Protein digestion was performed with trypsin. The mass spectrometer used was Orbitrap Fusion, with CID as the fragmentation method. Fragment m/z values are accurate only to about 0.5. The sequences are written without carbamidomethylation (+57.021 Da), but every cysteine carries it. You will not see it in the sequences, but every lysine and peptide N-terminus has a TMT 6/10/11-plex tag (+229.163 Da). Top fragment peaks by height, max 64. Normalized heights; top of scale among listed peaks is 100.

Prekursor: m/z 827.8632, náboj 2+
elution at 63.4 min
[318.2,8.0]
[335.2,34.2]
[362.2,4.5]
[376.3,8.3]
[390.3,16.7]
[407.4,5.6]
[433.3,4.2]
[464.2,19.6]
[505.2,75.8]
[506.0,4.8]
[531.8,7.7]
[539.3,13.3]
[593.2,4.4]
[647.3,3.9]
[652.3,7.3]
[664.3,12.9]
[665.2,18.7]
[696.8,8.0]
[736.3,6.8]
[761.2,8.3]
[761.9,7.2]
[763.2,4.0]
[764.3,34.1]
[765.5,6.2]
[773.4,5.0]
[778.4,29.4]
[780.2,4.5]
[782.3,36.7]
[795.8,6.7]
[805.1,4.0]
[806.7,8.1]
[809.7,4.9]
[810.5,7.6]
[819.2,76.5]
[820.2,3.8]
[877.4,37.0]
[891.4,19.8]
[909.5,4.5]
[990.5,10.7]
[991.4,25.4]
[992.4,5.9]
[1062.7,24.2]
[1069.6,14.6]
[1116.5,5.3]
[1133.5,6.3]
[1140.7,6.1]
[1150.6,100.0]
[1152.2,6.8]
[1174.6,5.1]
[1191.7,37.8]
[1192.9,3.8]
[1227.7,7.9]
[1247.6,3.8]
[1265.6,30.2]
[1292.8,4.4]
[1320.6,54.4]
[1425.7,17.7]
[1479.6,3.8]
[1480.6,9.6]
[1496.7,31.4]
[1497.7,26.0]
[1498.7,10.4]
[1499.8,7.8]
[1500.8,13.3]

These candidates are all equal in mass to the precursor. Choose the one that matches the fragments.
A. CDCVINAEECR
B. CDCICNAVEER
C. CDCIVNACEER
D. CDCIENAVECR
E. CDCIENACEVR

Answer: A, CDCVINAEECR.

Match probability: 99%
Ions assigned: 318.2 = y_2-NH3; 335.2 = y_2; 362.2 = a_1; 390.3 = b_1; 464.2 = y_3; 505.2 = b_2; 506.0 = b_2 13C; 593.2 = y_4; 664.3 = y_5; 665.2 = b_3; 736.3 = a_4; 764.3 = b_4; 778.4 = y_6; 819.2 = precursor-H2O 2+; 877.4 = b_5; 891.4 = y_7; 990.5 = y_8; 991.4 = b_6; 992.4 = b_6 13C; 1062.7 = b_7; 1133.5 = y_9-NH3; 1150.6 = y_9; 1174.6 = b_8-NH3; 1191.7 = b_8; 1192.9 = b_8 13C; 1247.6 = y_10-H2O; 1265.6 = y_10; 1320.6 = b_9; 1480.6 = b_10